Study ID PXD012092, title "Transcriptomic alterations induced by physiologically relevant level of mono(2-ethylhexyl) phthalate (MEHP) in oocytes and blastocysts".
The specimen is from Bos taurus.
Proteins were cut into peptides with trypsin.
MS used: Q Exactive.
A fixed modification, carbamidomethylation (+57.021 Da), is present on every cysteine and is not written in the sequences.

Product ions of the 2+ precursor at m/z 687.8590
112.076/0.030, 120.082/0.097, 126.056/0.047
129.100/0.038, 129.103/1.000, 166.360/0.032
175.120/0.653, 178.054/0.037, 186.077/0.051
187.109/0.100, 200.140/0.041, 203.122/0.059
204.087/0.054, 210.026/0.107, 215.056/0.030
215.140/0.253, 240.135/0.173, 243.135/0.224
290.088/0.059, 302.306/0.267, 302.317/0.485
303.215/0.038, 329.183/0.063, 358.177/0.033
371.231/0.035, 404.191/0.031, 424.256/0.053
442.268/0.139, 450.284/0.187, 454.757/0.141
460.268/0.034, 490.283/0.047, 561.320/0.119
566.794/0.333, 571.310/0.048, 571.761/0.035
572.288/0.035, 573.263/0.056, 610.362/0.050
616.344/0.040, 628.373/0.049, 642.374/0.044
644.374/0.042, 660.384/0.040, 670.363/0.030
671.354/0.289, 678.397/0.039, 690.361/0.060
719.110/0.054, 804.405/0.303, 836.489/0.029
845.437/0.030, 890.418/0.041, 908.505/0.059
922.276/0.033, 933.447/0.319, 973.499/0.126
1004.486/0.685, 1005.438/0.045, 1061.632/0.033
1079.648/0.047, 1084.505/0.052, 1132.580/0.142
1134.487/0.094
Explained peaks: y_1 = 175.12; KA internal = 200.14; a_2 = 215.14; b_2 = 243.14; EKA internal = 329.18; b_3 = 371.23; b_4-18 = 424.26; b_4 = 442.27; y_4 = 490.28; y_5 = 561.32; y_10(2+) = 566.79; b_5 = 571.31; y_6 = 690.36; y_7 = 804.41; y_8 = 933.45; y_9 = 1004.49; y_10 = 1132.58
Possible sequences: {"LEKAENEALAMR": "99%"}
Modifications: none; Chemical formula: C57H99N17O20S; Calculated monoisotopic mass: 1373.6973 Da; Precursor mass error: +4.5 ppm; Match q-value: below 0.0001; Protein match: B-cell receptor-associated protein (BCAP31, Q5E9F1); Position in protein: 201-212; Protein's organism: Bos taurus; Observed mass: 1373.703 Da; Stretches of unproven order: L1-E2, L9-M11